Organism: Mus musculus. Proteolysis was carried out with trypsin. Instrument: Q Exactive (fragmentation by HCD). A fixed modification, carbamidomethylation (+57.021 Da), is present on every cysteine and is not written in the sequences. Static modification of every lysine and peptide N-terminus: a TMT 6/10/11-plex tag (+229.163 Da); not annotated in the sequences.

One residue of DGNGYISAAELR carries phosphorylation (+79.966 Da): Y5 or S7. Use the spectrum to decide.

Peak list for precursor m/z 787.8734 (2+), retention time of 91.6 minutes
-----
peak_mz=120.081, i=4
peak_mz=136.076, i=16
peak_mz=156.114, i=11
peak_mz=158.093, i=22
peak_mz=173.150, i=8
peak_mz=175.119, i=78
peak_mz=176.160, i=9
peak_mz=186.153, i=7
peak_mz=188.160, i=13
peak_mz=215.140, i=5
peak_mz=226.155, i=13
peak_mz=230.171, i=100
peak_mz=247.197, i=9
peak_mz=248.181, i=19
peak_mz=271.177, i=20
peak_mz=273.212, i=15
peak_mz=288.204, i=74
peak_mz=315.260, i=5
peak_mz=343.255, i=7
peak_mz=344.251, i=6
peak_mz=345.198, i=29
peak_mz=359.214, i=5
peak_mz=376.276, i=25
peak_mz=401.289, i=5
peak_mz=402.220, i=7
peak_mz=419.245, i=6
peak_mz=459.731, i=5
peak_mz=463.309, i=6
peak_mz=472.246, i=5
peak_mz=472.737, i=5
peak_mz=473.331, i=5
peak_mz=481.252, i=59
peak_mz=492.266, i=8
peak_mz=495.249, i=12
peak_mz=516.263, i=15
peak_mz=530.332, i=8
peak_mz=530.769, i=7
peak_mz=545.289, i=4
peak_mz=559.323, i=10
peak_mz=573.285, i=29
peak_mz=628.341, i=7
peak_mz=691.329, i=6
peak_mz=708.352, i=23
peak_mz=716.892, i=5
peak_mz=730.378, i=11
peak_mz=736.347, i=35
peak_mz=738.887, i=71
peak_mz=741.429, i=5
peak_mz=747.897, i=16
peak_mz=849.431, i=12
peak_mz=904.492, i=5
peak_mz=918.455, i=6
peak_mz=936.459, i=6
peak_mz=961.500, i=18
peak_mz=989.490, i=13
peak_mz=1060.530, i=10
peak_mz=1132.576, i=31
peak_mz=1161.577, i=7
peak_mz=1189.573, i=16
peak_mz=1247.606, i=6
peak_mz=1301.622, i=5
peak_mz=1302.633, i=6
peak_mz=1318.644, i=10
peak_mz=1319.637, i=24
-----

Fits S7, not Y5: b5 at 736.347 and b6 at 849.431. S7 bears the modification, and the peptide is DGNGYIS[+79.9663]AAELR.

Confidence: 99%
Labelled peaks:
- y1, 175.119
- y2, 288.204
- y5, 559.323
- b1, 345.198
- b2, 402.220
- b3, 516.263
- b4, 573.285
- b5, 736.347
- b6, 849.431
- y1-17, 158.093
- y2-17, 271.177
- y6-98, 628.341
- y7-98, 741.429
- y8-98, 904.492
- y11-98, 1132.576
- b7-98, 918.455
- b8-98, 989.490
- b9-98, 1060.530
- b10-98, 1189.573
- a4, 545.289
- a5, 708.352
- p-98^2, 738.887
- immonium Y, 136.076
- cleaved tag, 230.171